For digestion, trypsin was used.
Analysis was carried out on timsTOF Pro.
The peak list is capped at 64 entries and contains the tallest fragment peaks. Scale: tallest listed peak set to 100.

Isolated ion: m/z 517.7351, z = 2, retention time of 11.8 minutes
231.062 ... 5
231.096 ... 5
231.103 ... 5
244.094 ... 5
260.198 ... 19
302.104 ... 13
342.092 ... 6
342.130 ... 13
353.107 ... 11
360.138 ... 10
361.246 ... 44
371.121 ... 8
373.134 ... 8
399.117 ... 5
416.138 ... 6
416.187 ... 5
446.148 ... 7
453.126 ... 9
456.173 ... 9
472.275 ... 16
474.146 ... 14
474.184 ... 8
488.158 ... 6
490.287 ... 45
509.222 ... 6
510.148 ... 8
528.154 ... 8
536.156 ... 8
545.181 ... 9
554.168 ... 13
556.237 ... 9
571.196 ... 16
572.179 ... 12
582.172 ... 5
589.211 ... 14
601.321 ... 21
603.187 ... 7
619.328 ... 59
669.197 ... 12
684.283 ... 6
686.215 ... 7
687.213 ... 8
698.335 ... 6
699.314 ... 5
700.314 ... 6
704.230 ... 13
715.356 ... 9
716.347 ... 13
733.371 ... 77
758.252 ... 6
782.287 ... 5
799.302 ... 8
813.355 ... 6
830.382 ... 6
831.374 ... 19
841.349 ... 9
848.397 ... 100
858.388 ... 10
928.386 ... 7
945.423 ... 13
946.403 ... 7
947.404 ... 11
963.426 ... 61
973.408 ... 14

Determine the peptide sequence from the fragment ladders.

The precursor at m/z 517.7351 with charge 2+ has a neutral mass of 1033.456 Da.

From the C-terminus, the y series, with water plus one proton (19.018) as its origin:
y2 260.198: +241.180 = possibly K + L/I
y3 361.246: +101.048 = T
y4 490.287: +129.041 = E
y5 619.328: +129.041 = E
y6 733.371: +114.043 = N
y7 848.397: +115.026 = D
y8 963.426: +115.029 = D
Last y ion to whole peptide (MH+): 71.04 = A

The b ladder begins at 1.007 (a proton) and is read from the N-terminus:
b? 302.104: +301.097 = possibly D + W
b? 416.138: +114.034 = N
b? 545.181: +129.043 = E

Result: ADDNEET[gap 241.180], incomplete where a mass is shown.

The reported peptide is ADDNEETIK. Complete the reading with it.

241.180: IK, 241.179 by calculation
The peptide's calculated mass is 1033.456 Da.

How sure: 0.99
Annotation: internal-DD = 231.062, internal-ET = 231.096, internal-NE = 244.094, y2 = 260.198, b3 = 302.104, internal-EET-18 = 342.130, internal-EET = 360.138, y3 = 361.246, internal-NEE = 373.134, b4-17 = 399.117, b4 = 416.138, y7-17(2+) = 416.187, y4-18 = 472.275, internal-DDNE = 474.146, internal-NEET = 474.184, internal-DNEE = 488.158, y4 = 490.287, precursor-17(2+) = 509.222, b5-17 = 528.154, b5 = 545.181, y5-18 = 601.321, y5 = 619.328, y6-18 = 715.356, y6-17 = 716.347, y6 = 733.371, b7-17 = 758.252, y7-18 = 830.382, y7-17 = 831.374, y7 = 848.397, y8-18 = 945.423, y8-17 = 946.403, y8 = 963.426